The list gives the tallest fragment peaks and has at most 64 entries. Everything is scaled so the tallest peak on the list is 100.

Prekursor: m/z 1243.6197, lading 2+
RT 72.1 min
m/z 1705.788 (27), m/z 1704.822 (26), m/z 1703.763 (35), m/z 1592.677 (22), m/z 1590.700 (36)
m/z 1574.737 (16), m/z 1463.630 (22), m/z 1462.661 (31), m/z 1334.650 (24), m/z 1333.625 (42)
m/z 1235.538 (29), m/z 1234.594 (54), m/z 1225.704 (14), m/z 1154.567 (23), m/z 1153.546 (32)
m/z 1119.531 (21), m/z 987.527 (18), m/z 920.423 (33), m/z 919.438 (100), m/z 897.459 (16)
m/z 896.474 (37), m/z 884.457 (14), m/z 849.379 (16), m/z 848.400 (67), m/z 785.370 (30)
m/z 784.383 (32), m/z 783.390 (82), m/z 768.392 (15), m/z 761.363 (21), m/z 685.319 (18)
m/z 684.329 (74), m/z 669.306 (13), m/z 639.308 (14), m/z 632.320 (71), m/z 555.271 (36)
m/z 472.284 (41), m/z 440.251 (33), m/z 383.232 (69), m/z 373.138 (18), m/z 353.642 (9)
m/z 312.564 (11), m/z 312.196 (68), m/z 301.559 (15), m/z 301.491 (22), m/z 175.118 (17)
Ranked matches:
#1 (fo)-AIVAGDEVIQEVDTVASEC(cam)PSLR: probable
Modifications: formylation on the N-terminus and carbamidomethylation on C19 | Formula: C104H172N28O40S | Calculated mass: 2485.2006 Da | Precursor mass error: +9.7 ppm | Explained intensity: 60% | Bonds covered: 17 of 22 | Neutral mass: 2485.225 Da
Peak assignments:
  175.118 y1
  472.284 y4
  632.320 y5
  761.363 y6
  848.400 y7
  919.438 y8
  1119.531 y10
  1234.594 y11
  1333.625 y12
  1462.661 y13
  312.196 b3
  383.232 b4
  440.251 b5
  555.271 b6
  684.329 b7
  783.390 b8
  896.474 b9
  373.138 internal AGDE

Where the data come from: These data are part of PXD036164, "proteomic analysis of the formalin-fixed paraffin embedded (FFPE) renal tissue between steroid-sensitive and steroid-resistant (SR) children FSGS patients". The biological material was derived from Homo sapiens. Recorded for this sample: material: kidney biopsy, formalin-fixed paraffin-embedded; clinical group: focal segmental glomerulosclerosis (children). Digestion: trypsin. Acquisition: HCD on Q Exactive HF.